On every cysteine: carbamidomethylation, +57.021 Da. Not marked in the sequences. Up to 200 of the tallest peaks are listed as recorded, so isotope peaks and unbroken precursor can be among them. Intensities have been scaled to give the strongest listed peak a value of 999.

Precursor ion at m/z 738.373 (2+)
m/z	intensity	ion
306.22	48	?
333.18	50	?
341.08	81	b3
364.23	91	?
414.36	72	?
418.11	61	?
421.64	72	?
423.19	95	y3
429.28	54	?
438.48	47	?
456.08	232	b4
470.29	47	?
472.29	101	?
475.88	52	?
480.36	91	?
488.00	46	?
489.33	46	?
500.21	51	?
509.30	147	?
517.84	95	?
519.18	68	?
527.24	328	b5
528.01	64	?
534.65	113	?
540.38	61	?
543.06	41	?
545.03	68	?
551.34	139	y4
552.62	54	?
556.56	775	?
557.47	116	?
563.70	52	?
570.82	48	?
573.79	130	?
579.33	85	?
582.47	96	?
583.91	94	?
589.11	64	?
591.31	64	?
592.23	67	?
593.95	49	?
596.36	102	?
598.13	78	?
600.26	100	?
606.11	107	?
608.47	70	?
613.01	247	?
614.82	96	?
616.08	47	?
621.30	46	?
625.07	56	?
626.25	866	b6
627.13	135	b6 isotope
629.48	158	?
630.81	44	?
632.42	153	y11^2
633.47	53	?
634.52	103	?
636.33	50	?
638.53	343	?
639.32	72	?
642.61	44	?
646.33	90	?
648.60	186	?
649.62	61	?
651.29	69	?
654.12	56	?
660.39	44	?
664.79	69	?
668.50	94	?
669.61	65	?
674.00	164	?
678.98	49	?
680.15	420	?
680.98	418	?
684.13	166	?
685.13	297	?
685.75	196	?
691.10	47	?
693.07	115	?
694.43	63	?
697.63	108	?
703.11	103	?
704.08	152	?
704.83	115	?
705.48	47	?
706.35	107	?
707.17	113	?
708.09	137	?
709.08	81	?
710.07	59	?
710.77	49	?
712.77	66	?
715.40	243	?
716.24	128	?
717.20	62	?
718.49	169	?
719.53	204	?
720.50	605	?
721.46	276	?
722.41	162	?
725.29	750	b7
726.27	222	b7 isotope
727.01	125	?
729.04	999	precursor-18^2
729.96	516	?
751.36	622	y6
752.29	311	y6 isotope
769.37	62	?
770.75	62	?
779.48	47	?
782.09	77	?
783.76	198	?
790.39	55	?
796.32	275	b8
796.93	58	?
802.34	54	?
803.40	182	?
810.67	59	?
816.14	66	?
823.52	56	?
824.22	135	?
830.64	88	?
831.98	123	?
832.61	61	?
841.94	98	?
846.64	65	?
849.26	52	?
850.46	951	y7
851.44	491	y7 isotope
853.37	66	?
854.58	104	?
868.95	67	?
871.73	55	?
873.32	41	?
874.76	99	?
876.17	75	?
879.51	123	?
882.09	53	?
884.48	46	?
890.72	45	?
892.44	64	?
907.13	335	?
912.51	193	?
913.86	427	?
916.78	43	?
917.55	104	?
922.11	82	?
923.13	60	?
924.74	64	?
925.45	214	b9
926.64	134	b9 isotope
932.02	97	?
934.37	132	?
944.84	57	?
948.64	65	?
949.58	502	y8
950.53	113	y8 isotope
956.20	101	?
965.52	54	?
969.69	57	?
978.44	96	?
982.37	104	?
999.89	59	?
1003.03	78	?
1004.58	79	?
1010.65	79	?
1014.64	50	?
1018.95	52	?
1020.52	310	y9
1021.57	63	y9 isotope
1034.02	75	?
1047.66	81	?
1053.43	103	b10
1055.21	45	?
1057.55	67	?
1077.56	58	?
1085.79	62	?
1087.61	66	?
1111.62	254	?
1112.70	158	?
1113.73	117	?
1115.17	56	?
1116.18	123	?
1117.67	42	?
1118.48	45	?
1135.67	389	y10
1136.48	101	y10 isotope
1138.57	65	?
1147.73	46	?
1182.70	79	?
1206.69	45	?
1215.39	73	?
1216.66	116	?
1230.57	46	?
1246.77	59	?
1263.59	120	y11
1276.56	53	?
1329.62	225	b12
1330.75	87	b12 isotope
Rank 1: DPQDAVVAEQYLK, probability 99%
PTMs: none; Formula: C65H102N16O23; Theoretical neutral mass: 1474.7304 Da; Matched intensity: 33%; Species: Ceratopteris richardii; Precursor neutral mass: 1474.731 Da; Residues whose order the peaks leave open: D1-P2, Y11-L12

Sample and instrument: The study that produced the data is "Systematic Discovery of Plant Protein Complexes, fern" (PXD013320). The sample was prepared from Ceratopteris richardii. The sample: run type: fraction series; material: frond extract; extract: native extract, size exclusion chromatography. The enzyme used for digestion was trypsin. The peptides were measured on Orbitrap Fusion. Fragment m/z values are accurate only to about 0.5.